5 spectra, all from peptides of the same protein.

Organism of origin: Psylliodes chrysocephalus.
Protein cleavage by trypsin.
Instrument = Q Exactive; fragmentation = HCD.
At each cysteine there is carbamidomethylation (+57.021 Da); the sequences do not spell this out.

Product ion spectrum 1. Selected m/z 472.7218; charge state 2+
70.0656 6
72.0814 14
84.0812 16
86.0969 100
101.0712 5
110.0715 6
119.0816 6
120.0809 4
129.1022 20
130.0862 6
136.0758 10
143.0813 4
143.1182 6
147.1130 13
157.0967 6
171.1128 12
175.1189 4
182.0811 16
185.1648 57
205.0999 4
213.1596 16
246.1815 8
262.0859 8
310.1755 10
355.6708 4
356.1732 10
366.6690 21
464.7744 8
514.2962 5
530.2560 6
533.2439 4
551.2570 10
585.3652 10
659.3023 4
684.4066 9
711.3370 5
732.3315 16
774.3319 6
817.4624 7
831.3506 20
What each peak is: imm(K-NH3) = 84.0812 | imm(L/I) = 86.0969 | y1-H2O = 129.1022 | y1-NH3 = 130.0862 | imm(Y) = 136.0758 | a2 = 143.1182 | y1 = 147.1130 | b2 = 171.1128 | y2 = 310.1755 | y4 = 530.2560 | y5 = 659.3023 | y6 = 774.3319 | y7 = 831.3506
Proposed sequence: LGDEGYYK
Chance of being right: 99%
Alternative assignments: nothing close

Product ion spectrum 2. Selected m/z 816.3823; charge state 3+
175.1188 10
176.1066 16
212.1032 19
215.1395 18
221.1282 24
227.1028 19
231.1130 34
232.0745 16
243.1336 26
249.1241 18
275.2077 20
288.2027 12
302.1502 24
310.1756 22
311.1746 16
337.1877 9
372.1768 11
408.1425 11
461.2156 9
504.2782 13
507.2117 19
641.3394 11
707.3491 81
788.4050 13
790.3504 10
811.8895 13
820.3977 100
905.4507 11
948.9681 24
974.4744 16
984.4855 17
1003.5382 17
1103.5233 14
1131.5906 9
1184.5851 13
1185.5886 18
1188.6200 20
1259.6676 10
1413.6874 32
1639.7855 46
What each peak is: internal PN = 212.1032 | a2 = 221.1282 | internal PE = 227.1028 | b2-H2O = 231.1130 | internal AC = 232.0745 | b2 = 249.1241 | y2 = 275.2077 | b3-H2O = 302.1502 | y4 = 504.2782 | y5 = 641.3394 | y11^2 = 707.3491 | y6 = 788.4050 | b8-H2O = 790.3504 | y13-NH3^2 = 811.8895 | y13^2 = 820.3977 | y15^2 = 905.4507 | y16^2 = 948.9681 | y17^2 = 984.4855 | y8 = 1103.5233 | y9-H2O = 1184.5851 | y9-H2O+i = 1185.5886 | y11 = 1413.6874 | y13 = 1639.7855
Proposed sequence: FTACASGIPEPNVEWFHNDKK
Chance of being right: 90%
Alternative assignments: nothing close

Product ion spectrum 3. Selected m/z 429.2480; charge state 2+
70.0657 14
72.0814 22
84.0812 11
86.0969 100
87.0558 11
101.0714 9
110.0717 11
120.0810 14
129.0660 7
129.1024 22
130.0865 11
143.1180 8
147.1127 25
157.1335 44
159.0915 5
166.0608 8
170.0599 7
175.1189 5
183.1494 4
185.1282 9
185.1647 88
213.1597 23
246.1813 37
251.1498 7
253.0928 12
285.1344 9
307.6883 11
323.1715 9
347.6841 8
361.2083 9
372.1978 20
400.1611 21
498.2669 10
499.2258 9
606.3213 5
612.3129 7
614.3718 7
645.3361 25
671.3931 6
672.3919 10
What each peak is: imm(V) = 72.0814 | imm(K-NH3) = 84.0812 | imm(L/I) = 86.0969 | imm(H) = 110.0717 | imm(F) = 120.0810 | y1-H2O = 129.1024 | y1-NH3 = 130.0865 | y1 = 147.1127 | a2 = 185.1647 | b2 = 213.1597 | y2 = 246.1813 | internal HD = 253.0928 | internal FH = 285.1344 | y5^2 = 323.1715 | y3 = 361.2083 | internal FHD = 400.1611 | y4 = 498.2669 | b5 = 612.3129 | y5 = 645.3361
Proposed sequence: LVFHDVK
Chance of being right: 99%
Alternative assignments: nothing close

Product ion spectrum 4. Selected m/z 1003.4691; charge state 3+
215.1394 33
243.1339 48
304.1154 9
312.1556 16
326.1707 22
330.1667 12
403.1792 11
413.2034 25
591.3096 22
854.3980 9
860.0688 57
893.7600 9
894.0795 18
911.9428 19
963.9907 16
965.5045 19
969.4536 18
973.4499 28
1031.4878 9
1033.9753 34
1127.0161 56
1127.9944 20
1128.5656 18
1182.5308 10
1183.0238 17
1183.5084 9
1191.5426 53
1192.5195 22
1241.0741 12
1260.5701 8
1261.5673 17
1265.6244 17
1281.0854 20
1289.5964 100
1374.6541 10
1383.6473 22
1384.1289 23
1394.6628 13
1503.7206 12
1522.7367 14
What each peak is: a2 = 215.1394 | b2 = 243.1339 | b3-H2O = 312.1556 | internal PVE = 326.1707 | b3 = 330.1667 | b4-H2O = 413.2034 | y5 = 591.3096 | y15^2 = 911.9428 | y8 = 965.5045 | y16^2 = 969.4536 | y17^2 = 1033.9753 | y18^2 = 1127.0161 | y9 = 1128.5656 | y19-H2O^2 = 1182.5308 | y19-NH3^2 = 1183.0238 | y19^2 = 1191.5426 | y20^2 = 1241.0741 | y10 = 1265.6244 | y21-NH3^2 = 1281.0854 | y21^2 = 1289.5964 | y23^2 = 1383.6473 | y11 = 1394.6628 | y12 = 1522.7367
Proposed sequence: LESTPVEWEDSNVQEHYNFISEISR
Chance of being right: 99%
Alternative assignments: nothing close

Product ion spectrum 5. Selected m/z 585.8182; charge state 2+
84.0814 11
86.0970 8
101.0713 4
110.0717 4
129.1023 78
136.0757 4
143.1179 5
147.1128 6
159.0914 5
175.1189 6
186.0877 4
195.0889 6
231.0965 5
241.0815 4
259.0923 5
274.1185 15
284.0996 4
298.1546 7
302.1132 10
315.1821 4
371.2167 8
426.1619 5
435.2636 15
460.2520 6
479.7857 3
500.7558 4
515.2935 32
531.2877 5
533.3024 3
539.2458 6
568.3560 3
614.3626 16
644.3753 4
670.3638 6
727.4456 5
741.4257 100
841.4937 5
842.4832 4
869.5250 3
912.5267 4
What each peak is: imm(K-NH3) = 84.0814 | imm(L/I) = 86.0970 | imm(W) = 159.0914 | y1 = 175.1189 | a2 = 274.1185 | b2-H2O = 284.0996 | b2 = 302.1132 | internal WK = 315.1821 | y7^2 = 371.2167 | y8^2 = 435.2636 | y4 = 460.2520 | y5 = 531.2877 | y6 = 644.3753 | y7 = 741.4257 | y8 = 869.5250
Proposed sequence: DWKPLAPSTR
Chance of being right: 99%
Alternative assignments: nothing close

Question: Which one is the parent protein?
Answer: Obscurin (PSYICH_LOCUS8494, A0A9P0GFX6).